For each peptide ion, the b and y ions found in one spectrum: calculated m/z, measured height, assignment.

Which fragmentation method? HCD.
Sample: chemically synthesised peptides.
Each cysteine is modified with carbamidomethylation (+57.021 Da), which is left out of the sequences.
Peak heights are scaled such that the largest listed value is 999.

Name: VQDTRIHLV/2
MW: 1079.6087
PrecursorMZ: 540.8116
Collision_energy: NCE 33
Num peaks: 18
118.0863 292 y1
228.1343 468 b2
231.1703 268 y2
300.6586 27 b5(2+)
343.1612 67 b3
368.2292 77 y3
369.7347 87 y6(2+)
425.7301 844 b7(2+)
482.2722 382 b8(2+)
491.2774 441 y8(2+)
600.3100 224 b5
637.4144 36 y5
713.3940 362 b6
738.4621 440 y6
850.4530 651 b7
853.4890 999 y7
963.5370 33 b8
981.5476 329 y8

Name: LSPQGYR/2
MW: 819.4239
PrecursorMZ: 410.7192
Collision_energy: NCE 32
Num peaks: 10
175.1190 105 y1
201.1234 175 b2
262.1348 10 y4(2+)
310.6612 999 y5(2+)
338.1823 20 y2
354.1772 31 y6(2+)
395.2037 500 y3
523.2623 679 y4
620.3151 945 y5
707.3471 160 y6

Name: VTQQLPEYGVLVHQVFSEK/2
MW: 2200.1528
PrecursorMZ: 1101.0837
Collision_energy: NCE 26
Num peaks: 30
276.1554 13 y2
329.1819 43 b3
363.1874 60 y3
457.2405 301 b4
510.2558 102 y4
570.3246 495 b5
609.3243 41 y5
737.3828 55 y6
816.4250 274 y14(2+)
872.9670 156 y15(2+)
874.4418 181 y7
936.9963 70 y16(2+)
959.4833 50 b8
973.5101 90 y8
1001.0256 92 y17(2+)
1016.5048 20 b9
1051.5494 79 y18(2+)
1086.5942 101 y9
1115.5731 39 b10
1185.6626 55 y10
1228.6572 22 b11
1242.6841 188 y11
1327.7256 16 b12
1405.7474 97 y12
1464.7845 21 b13
1534.7900 19 y13
1631.8428 999 y14
1691.9115 41 b15
1744.9269 66 y15
1838.9800 16 b16